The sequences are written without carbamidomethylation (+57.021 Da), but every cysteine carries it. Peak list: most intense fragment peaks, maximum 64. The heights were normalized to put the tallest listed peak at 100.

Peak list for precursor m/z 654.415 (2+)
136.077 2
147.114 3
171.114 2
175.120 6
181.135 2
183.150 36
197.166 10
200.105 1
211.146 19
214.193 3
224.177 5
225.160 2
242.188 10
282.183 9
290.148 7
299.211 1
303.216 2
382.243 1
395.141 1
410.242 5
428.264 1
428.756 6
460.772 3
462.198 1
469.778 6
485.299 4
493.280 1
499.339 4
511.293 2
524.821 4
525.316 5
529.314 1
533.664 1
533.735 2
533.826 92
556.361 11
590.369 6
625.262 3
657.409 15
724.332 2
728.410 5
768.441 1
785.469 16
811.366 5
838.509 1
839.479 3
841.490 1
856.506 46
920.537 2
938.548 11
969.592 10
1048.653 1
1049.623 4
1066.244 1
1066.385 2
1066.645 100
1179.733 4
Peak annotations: 147.114: y1 +K; 303.216: y2 +R; 499.339: y4 +PV; 556.361: y5 +G; 657.409: y6 +T; 785.469: y7 +Q; 856.506: y8 +A; 428.756: y8++; 969.592: y9 +I; 485.299: y9++; 1066.645: y10 +P; 533.826: y10++; 1179.733: y11 +I; 590.369: y11++; 242.188: b2 +KI; 768.441: y7-NH3; 839.479: y8-NH3; 1049.623: y10-NH3; 524.821: y10-H2O++; 525.316: y10-NH3++; 224.177: b2-H2O; 225.160: b2-NH3; 214.193: a2; 183.150: IP-CO internal; 200.105: AQ internal; 211.146: IP internal; 282.183: PIA internal; 410.242: PIAQ internal; 511.293: PIAQT internal
Proposed peptide: KIPIAQTGPVRK (confidence 0.99)
Mods: none | Chemical formula: C59H106N18O15 | Matched intensity: 84% | Cleavages seen: 10 of 11 | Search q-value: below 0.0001 | Protein match: Heat shock protein hsp 19.9 (Hsp19.9, Q5R1P7) | Protein positions: 155-166 | Observed mass: 1306.815 Da

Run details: Organism(s): Bombyx mori. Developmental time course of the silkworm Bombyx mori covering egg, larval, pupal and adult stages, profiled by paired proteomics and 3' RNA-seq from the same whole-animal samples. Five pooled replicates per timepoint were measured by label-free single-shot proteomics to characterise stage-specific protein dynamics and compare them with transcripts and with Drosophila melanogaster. Sample conditions: material: whole animal; time: egg, freshly laid (white); stage: egg. The protease used was trypsin. Spectra from Orbitrap Exploris 480, fragmentation method HCD.